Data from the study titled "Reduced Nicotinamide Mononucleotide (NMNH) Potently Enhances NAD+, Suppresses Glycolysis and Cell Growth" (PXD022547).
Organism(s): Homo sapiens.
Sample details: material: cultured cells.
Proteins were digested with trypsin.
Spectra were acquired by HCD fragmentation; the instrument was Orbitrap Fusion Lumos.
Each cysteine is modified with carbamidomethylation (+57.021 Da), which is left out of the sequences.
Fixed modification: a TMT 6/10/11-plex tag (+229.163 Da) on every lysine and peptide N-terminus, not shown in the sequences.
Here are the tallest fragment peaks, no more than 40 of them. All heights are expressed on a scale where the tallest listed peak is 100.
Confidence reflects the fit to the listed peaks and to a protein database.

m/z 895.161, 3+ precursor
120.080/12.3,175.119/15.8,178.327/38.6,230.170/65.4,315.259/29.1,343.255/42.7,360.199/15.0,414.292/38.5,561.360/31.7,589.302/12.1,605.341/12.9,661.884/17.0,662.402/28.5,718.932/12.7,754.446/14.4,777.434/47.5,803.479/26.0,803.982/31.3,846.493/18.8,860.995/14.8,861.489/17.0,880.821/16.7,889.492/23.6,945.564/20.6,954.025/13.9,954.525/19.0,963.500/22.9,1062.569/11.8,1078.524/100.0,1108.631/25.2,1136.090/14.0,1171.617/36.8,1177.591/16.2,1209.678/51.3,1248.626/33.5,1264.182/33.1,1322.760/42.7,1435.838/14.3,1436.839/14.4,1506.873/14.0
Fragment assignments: 175.12 is y(1), 360.20 is y(3), 846.49 is y(5), 945.56 is y(6), 1108.63 is y(7), 1209.68 is y(8), 605.34 is y(8)^2, 1322.76 is y(9), 661.88 is y(9)^2, 1435.84 is y(10), 1506.87 is y(11), 803.48 is y(12)^2, 861.00 is y(13)^2, 954.03 is y(15)^2, 343.26 is b(1), 414.29 is b(2), 561.36 is b(3), 662.40 is b(4), 777.43 is b(5), 963.50 is b(7), 1078.52 is b(8), 1177.59 is b(9), 1248.63 is b(10), 315.26 is a(1), 889.49 is precursor-17^3, 120.08 is immonium F, 230.17 is cleaved tag, 803.98 is y(12)^2 M+1, 861.49 is y(13)^2 M+1, 954.53 is y(15)^2 M+1, 1436.84 is y(10) M+1
Putative IDs:
* IAFTDADDVAILTYVKENAR (99%)
Elemental formula: C115[13C]8H197N27[15N]2O37 | Protein match: Telomeric repeat-binding factor 2-interacting protein 1 (TERF2IP, Q9NYB0) | Protein positions: 134-153 | Organism: Homo sapiens | Order not shown by the fragments: A6-D7, K16-E17, N18-A19